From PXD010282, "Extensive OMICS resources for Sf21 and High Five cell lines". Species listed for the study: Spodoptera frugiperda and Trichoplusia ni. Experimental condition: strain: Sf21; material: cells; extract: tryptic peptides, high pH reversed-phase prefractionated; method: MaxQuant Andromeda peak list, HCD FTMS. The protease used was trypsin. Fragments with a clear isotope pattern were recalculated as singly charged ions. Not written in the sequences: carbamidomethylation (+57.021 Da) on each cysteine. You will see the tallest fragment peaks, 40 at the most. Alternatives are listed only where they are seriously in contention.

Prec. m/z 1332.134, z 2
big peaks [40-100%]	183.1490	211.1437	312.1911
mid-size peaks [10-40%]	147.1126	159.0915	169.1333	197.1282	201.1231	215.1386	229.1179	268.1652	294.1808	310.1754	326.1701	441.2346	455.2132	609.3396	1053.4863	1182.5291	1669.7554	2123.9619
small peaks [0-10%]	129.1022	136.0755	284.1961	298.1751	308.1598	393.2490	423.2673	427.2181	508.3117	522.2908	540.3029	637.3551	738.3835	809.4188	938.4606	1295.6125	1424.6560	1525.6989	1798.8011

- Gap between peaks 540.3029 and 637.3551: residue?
  The interval measures 97.0522 and matches proline (P), residue mass 97.0528.

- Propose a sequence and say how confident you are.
  * EVPITPVEEGSTELEDEAEWIYK (prob. 0.99)

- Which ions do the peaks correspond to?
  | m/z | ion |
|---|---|
| 147.1126 | y1 |
| 310.1754 | y2 |
| 609.3396 | y4 |
| 738.3835 | y5 |
| 809.4188 | y6 |
| 938.4606 | y7 |
| 1053.4863 | y8 |
| 1182.5291 | y9 |
| 1295.6125 | y10 |
| 1424.6560 | y11 |
| 1525.6989 | y12 |
| 1669.7554 | y14 |
| 1798.8011 | y15 |
| 2123.9619 | y18 |
| 229.1179 | b2 |
| 326.1701 | b3 |
| 540.3029 | b5 |
| 637.3551 | b6 |
| 129.1022 | y1-H2O |
| 308.1598 | b3-H2O |
| 522.2908 | b5-H2O |
| 201.1231 | a2 |
| 298.1751 | a3 |
| 169.1333 | internal VP-CO |
| 183.1490 | internal PI-CO |
| 197.1282 | internal VP |
| 211.1437 | internal PI |
| 215.1386 | internal IT |
| 294.1808 | internal PIT-H2O |
| 312.1911 | internal PIT |
| 427.2181 | internal TPVE |
| 455.2132 | internal PVEE |
| 508.3117 | internal PITPV |
| 136.0755 | immonium Y |
| 159.0915 | immonium W |